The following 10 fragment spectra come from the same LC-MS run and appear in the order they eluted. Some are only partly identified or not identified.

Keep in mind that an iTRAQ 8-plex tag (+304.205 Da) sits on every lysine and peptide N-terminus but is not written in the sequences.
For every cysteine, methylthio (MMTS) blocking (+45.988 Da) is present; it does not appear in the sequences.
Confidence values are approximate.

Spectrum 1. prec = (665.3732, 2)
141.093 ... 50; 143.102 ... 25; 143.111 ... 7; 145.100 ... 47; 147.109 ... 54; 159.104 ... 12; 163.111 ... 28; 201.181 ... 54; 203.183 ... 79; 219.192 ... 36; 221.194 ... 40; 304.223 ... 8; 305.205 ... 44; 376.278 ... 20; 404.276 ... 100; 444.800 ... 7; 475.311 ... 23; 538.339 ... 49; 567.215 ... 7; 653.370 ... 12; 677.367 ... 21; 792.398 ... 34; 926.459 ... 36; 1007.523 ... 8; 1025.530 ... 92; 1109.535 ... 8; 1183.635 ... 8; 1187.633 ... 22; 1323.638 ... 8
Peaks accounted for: 376.278 = a1 | 404.276 = b1 | 475.311 = b2 | 538.339 = y2 | 653.370 = y3 | 677.367 = b4 | 792.398 = b5 | 926.459 = y6
Interpretation: VASDDSK
Confidence: 0.70
Measured neutral mass: 1328.732 Da

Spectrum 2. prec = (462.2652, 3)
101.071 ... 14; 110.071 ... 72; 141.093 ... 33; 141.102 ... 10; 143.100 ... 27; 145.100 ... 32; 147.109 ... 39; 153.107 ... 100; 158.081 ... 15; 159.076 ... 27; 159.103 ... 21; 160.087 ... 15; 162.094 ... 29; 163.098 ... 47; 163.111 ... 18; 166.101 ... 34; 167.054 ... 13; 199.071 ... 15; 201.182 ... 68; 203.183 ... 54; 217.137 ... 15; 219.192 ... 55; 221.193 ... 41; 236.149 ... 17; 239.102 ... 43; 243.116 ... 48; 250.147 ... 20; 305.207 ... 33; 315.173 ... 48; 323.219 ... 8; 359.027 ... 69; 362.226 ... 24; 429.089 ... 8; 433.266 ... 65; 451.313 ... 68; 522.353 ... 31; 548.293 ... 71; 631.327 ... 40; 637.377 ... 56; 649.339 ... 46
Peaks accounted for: 101.071 = Q immonium | 305.207 = whole tag | 433.266 = b1 | 451.313 = y1 | 522.353 = y2 | 548.293 = b2 | 631.327 = b3-H2O | 637.377 = y3 | 649.339 = b3
Interpretation: QDTVDAK
Confidence: 0.95
Modifications: only the fixed ones; Monoisotopic mass: 1383.7819 Da; Backbone bonds with an ion: 6 of 6; Measured neutral mass: 1383.774 Da; Residues the ladder does not order: none

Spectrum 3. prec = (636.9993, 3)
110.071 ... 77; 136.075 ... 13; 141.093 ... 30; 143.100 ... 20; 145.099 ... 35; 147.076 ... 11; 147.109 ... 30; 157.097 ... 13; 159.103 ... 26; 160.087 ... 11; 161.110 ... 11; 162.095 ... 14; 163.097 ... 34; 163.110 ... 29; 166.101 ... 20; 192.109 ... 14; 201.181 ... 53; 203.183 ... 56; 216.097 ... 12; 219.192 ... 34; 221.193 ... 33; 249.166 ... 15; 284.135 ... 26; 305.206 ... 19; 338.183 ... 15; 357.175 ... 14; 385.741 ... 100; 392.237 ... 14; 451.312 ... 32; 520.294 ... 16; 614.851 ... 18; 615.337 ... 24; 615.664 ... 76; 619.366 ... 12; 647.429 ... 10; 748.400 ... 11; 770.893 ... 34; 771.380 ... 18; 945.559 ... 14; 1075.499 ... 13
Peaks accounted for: 136.075 = Y immonium | 305.206 = whole tag | 385.741 = y3 2+ | 392.237 = b1 | 451.312 = y1 | 520.294 = b2 | 615.664 = prec-CH4SO 3+ | 619.366 = b3 | 748.400 = b4 | 1075.499 = b7-CH4SO
Interpretation: SQVEEM[+15.9949]DYRK
Confidence: 0.60
Measured neutral mass: 1907.976 Da

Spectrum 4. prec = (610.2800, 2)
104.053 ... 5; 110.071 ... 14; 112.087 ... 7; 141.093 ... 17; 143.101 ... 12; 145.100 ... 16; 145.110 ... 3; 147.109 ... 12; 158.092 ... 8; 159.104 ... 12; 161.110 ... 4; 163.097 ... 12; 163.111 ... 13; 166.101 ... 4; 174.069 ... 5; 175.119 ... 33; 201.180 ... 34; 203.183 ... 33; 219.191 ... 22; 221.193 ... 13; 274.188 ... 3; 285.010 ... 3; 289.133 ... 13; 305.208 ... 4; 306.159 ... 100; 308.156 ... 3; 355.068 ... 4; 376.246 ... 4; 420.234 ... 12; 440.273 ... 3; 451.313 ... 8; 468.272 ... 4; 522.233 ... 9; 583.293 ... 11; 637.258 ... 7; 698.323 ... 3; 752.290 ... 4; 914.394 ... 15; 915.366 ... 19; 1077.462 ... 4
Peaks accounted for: 104.053 = M immonium | 112.087 = R-NH3 immonium | 158.092 = y1-NH3 | 175.119 = y1 | 289.133 = y2-NH3 | 306.159 = y2 | 440.273 = a1 | 468.272 = b1 | 522.233 = y4 | 583.293 = b2 | 637.258 = y5 | 698.323 = b3 | 752.290 = y6 | 914.394 = b5
Interpretation: YDDTDMR
Confidence: 0.70
Measured neutral mass: 1218.545 Da

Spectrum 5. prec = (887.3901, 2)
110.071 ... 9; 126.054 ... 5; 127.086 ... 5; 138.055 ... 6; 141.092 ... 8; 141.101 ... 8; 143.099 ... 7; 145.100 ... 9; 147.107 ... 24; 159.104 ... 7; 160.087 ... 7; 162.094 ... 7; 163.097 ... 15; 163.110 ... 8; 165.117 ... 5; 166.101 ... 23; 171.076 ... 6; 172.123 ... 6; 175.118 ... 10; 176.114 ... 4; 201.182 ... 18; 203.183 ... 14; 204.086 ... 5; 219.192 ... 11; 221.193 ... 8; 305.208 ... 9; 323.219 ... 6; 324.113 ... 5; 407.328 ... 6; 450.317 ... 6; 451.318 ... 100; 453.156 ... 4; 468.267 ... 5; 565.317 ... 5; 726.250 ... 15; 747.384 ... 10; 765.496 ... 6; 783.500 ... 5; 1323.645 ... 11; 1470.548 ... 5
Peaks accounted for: 110.071 = H immonium | 175.118 = y1 | 305.208 = whole tag | 324.113 = y2 | 453.156 = y3 | 726.250 = y6
Interpretation: YTNHLDGTDECR
Confidence: 0.85
Modifications: only the fixed ones; Monoisotopic mass: 1772.7765 Da; Backbone bonds with an ion: 4 of 11; Measured neutral mass: 1772.766 Da; Residues the ladder does not order: Y1-D6, G7-D9

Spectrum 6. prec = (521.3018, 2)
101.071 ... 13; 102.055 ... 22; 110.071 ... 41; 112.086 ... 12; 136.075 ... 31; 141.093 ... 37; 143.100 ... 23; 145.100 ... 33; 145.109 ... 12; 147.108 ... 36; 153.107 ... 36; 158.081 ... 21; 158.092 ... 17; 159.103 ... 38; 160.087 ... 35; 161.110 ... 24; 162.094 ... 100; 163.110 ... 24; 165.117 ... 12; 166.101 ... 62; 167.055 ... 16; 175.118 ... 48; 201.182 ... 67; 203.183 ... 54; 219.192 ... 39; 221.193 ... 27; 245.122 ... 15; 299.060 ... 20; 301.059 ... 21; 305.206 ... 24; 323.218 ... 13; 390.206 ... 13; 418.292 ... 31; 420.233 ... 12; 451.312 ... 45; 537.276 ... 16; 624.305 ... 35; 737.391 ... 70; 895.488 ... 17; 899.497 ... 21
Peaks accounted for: 112.086 = R-NH3 immonium | 158.092 = y1-NH3 | 175.118 = y1 | 245.122 = y2-NH3 | 390.206 = y4 | 418.292 = b1 | 537.276 = y5 | 624.305 = y6
Interpretation: LSFGASR
Confidence: 0.75
Measured neutral mass: 1040.589 Da

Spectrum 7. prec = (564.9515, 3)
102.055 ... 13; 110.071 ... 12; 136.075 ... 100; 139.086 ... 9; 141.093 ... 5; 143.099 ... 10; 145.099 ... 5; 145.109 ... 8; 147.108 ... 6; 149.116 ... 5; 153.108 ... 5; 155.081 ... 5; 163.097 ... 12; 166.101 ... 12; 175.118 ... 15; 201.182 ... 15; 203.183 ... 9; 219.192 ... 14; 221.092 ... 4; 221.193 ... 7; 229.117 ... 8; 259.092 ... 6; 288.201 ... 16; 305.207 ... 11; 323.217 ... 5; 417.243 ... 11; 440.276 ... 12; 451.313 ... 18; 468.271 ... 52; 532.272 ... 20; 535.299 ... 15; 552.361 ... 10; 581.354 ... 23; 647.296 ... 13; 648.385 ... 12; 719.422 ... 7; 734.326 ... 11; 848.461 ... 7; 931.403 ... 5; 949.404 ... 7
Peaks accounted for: none made
Interpretation: unidentified
Measured neutral mass: 1691.833 Da

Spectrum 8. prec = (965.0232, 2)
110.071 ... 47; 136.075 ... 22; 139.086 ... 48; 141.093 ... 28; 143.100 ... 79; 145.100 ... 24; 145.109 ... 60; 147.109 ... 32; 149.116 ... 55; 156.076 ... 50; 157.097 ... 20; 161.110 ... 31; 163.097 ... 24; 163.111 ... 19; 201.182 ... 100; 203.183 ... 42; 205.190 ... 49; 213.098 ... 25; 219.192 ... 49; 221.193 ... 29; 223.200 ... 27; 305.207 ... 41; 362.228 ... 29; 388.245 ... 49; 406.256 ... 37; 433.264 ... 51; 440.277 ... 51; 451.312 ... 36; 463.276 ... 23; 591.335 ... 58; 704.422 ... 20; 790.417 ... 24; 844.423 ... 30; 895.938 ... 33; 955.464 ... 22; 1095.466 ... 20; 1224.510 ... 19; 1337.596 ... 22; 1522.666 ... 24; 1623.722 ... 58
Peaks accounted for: 433.264 = b1 | 451.312 = y1 | 790.417 = b4
Interpretation: QVEEPTDFEVK
Confidence: 0.40
Measured neutral mass: 1928.032 Da

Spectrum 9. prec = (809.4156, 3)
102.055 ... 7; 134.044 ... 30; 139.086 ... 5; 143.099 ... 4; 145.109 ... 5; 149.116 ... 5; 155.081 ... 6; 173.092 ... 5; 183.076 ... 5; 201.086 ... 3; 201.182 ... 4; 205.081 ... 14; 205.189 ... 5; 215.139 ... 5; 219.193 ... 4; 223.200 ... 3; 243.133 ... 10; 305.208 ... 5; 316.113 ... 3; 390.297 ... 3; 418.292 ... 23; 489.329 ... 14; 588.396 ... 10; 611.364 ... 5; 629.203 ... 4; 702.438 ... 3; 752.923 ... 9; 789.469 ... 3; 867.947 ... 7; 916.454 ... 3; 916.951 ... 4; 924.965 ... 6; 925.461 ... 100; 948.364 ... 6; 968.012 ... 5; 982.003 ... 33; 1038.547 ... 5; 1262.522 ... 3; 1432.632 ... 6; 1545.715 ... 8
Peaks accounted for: none made
Interpretation: no peptide assigned
Measured neutral mass: 2425.225 Da

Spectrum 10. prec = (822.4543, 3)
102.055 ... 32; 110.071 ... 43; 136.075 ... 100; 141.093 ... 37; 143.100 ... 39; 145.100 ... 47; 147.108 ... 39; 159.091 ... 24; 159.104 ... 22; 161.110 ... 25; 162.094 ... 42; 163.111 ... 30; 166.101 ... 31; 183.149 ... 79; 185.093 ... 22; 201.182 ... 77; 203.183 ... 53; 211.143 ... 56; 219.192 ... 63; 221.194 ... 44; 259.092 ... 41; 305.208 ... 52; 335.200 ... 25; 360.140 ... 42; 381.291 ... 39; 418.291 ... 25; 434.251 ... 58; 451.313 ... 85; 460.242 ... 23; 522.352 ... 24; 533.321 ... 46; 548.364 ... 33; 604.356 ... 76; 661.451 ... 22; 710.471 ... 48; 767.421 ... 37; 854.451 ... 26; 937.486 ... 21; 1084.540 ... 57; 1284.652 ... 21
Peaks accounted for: 102.055 = E immonium | 136.075 = Y immonium | 460.242 = y8-H2O 2+ | 767.421 = b4 | 937.486 = y8
Interpretation: VYEAKSLEIFSRDGSR
Confidence: 0.60
Measured neutral mass: 2464.341 Da

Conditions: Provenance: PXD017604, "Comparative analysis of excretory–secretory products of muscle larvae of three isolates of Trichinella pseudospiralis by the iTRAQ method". The sample comes from Trichinella pseudospiralis. Sample details: material: excretory-secretory products of muscle larvae; time: muscle larva stage; isolates mixed: USA, Australia, Russia (2 channels each). Digested with trypsin. Measurements were performed with Q Exactive as the instrument.